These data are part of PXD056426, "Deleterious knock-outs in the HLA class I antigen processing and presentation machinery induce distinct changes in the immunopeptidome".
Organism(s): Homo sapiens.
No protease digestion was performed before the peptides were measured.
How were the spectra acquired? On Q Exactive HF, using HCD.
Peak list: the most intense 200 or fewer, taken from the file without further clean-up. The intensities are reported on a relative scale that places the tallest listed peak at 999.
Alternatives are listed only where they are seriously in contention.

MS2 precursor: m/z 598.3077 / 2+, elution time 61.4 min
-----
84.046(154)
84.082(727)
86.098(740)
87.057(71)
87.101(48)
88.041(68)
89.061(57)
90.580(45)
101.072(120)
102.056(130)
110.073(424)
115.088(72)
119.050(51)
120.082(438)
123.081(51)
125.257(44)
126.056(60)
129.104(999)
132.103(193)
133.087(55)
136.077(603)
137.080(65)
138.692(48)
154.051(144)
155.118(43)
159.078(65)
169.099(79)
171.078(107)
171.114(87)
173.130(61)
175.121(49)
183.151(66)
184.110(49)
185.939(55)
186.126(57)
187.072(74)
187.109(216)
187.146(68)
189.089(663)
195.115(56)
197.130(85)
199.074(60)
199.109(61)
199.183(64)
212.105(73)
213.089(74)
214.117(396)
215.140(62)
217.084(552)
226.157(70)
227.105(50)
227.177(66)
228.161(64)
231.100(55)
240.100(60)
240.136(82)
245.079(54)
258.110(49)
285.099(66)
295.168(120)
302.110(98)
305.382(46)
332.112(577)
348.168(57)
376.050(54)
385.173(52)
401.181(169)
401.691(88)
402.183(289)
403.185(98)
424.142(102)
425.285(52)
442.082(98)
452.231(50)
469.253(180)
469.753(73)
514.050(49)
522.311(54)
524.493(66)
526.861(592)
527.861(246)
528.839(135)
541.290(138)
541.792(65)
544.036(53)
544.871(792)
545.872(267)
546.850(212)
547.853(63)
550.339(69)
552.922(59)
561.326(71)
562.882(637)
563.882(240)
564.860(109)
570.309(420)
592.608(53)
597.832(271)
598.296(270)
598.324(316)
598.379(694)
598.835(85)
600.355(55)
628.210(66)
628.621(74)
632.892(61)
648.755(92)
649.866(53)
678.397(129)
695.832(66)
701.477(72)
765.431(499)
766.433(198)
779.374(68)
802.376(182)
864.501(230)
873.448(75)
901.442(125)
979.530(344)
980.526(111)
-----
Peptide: SEDVSQRVYL (confidence 99%)
Mods: none
Calculated mass: 1194.5881 Da
Explained intensity: 31%
Cleavages seen: 8 of 9
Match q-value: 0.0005
Order not fixed by the main ion series: S1-E2
Explained peaks: imm E-H2O 84.046 | imm L/I 86.098 | imm L/I M+1 87.101 | imm D 88.041 | imm Q 101.072 | imm E 102.056 | y1 132.103 | imm Y 136.077 | imm Y M+1 137.080 | a2 189.089 | b2-H2O 199.074 | b2 217.084 | y2 295.168 | b3 332.112 | b7++ 401.691 | y4 550.339 | y5 678.397 | y6 765.431 | y6 M+1 766.433 | b7 802.376 | y7 864.501 | a8 873.448 | b8 901.442 | y8 979.530 | y8 M+1 980.526